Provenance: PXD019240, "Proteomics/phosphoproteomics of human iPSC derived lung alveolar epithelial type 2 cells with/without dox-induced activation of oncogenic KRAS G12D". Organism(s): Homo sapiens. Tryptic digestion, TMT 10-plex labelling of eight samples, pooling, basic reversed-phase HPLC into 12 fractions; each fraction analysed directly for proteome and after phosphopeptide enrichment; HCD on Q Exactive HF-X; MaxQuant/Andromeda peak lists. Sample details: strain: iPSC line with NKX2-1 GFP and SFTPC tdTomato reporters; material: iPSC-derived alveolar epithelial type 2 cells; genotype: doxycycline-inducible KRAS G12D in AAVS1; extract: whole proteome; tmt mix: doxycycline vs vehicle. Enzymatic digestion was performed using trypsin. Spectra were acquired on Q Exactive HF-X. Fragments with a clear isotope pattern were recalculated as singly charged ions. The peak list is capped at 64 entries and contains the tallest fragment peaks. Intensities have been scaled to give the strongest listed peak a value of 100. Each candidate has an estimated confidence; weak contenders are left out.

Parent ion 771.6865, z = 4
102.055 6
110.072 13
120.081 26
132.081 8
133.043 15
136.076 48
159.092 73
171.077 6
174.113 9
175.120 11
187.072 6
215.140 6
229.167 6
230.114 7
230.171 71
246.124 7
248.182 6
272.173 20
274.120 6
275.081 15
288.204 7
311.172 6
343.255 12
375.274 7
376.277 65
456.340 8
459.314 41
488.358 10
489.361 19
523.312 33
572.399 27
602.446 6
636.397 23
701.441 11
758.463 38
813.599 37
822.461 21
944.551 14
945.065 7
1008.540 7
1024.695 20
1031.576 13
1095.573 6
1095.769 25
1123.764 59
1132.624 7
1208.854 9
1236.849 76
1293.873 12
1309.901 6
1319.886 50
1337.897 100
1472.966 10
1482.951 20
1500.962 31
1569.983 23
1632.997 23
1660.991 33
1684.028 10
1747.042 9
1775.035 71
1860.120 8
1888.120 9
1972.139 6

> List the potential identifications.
{"(+229.16)-LLK(+229.16)PGGVLTYC(+57.02)NLTSWGELM(+15.99)K(+229.16)": "high"}

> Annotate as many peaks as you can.
* 376.277 = y1
* 523.312 = y2
* 636.397 = y3
* 822.461 = y5
* 1008.540 = y6
* 1095.573 = y7
* 343.255 = b1
* 456.340 = b2
* 813.599 = b3
* 1024.695 = b6
* 1123.764 = b7
* 1236.849 = b8
* 1337.897 = b9
* 1500.962 = b10
* 1660.991 = b11
* 1775.035 = b12
* 1888.120 = b13
* 459.314 = y2-64
* 572.399 = y3-64
* 701.441 = y4-64
* 758.463 = y5-64
* 1031.576 = y7-64
* 1132.624 = y8-64
* 1319.886 = b9-18
* 1482.951 = b10-18
* 1972.139 = b14-17
* 1095.769 = a7
* 1208.854 = a8
* 1309.901 = a9
* 1472.966 = a10
* 1632.997 = a11
* 1747.042 = a12
* 1860.120 = a13
* 187.072 = int. GE
* 215.140 = int. LT
* 246.124 = int. SW-28
* 274.120 = int. SW
* 275.081 = int. C(+57.02)N
* 311.172 = int. PGGV
* 102.055 = immonium E
* 133.043 = immonium C(cam)
* 136.076 = immonium Y
* 159.092 = immonium W
* 230.171 = whole tag

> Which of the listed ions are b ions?
b1, b2, b3, b6, b7, b8, b9, b10, b11, b12 and b13.